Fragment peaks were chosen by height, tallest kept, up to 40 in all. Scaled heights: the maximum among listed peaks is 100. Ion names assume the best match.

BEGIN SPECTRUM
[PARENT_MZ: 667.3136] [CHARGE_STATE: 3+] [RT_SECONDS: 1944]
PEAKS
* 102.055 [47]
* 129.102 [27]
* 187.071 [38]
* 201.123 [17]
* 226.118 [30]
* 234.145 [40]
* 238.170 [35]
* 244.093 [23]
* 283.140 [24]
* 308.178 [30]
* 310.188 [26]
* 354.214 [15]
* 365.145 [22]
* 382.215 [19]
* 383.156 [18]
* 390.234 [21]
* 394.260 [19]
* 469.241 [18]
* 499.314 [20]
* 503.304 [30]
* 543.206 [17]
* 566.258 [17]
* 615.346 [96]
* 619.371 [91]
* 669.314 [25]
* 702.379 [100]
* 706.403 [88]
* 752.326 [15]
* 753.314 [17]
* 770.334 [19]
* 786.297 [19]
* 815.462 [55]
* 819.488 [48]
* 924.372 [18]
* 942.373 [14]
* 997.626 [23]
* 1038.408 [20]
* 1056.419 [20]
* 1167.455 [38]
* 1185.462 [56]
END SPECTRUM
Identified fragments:
- imm E, 102.055
- y1-H2O, 129.102
- int GE, 187.071
- int LS, 201.123
- b2, 226.118
- y2, 234.145
- int GEG, 244.093
- int PQG, 283.140
- y6++, 308.178
- b4-NH3, 383.156
- y4, 390.234
- int PQGVS, 469.241
- int PSGEGD, 543.206
- b6-H2O, 566.258
- y6, 615.346
- y7, 702.379
- b8-H2O, 752.326
- b8, 770.334
- y8, 815.462
- b10-H2O, 924.372
- b10, 942.373
- b12-H2O, 1038.408
- b12, 1056.419
- b13-H2O, 1167.455
- b13, 1185.462
Interpretation: QPSSPSGEGDGGELSPQGVSK
Confidence in the match: 0.90
Could also be: none in contention
Calculated monoisotopic mass: 1998.9130 Da | Organism: Homo sapiens | Neutral mass: 1998.919 Da | Stretches of unproven order: Q1-P2, S3-E8, G9-D10, P16-Q17, G18-V19, S20-K21

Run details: Source species: Homo sapiens. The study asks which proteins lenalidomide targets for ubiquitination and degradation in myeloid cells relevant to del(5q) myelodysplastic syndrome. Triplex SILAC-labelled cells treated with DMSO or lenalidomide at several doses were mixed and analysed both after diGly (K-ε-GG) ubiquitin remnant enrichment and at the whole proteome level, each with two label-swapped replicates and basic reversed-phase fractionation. The sample: extract: whole proteome; method: triplex SILAC (light/medium/heavy), basic reversed-phase fractionation, Q Exactive; silac mix: light DMSO, medium lenalidomide 1 uM, heavy lenalidomide 10 uM; fraction: 07. Enzyme used for proteolysis: trypsin. Fragment ions were generated by HCD.